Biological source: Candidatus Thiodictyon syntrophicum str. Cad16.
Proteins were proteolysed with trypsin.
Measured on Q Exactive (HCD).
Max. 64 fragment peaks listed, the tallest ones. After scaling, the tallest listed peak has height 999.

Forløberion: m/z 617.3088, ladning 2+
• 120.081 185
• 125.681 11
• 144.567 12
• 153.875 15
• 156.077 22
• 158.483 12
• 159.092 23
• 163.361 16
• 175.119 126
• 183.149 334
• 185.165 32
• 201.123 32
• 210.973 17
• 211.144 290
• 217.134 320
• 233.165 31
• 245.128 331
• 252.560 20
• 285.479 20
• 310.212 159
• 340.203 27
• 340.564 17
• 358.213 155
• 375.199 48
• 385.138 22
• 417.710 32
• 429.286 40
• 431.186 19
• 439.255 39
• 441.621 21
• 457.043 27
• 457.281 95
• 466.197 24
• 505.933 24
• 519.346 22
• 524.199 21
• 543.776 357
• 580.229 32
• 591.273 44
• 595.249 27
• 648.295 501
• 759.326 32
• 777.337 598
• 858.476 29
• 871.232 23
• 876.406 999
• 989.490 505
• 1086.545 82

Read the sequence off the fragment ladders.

For precursor m/z 617.3088 and charge 2+: neutral mass 1232.603 Da.

Here is the y series, read from the C-terminus and starting from water plus a proton (19.018):
y1 175.119: +156.101 = R
y3 375.199: +200.080 = possibly A + E, or C + P (order not shown)
y5 591.273: +216.074 = possibly C + L/I, or D + T, or E + S (order not shown)
y6 648.295: +57.022 = G
y7 777.337: +129.042 = E
y8 876.406: +99.069 = V
y9 989.490: +113.084 = L/I
y10 1086.545: +97.055 = P
Final y -> MH+: 147.07 = F

Reading from the N-terminal end, the b series starts at a proton (1.007):
b2 245.128: +244.121 = possibly F + P, or L/I + M (order not shown)
b3 358.213: +113.085 = L/I
b4 457.281: +99.068 = V

Partial sequence: FPLVEG[216.074][200.080]R. L is written for L/I.

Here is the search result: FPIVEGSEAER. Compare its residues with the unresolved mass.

216.074: SE, 216.075 by calculation
200.080: AE, 200.080 by calculation
Whole peptide: calculated 1232.604 Da, measured 1232.603.

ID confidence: very high
Assignments:
120.081	Imm-F
175.119	y1
183.149	PI-CO internal
211.144	PI internal
217.134	a2
245.128	b2
310.212	PIV internal
340.203	b3-H2O
358.213	b3
375.199	y3
429.286	a4
439.255	PIVE internal
457.281	b4
543.776	y10++
591.273	y5
648.295	y6
759.326	y7-H2O
777.337	y7
876.406	y8
989.490	y9
1086.545	y10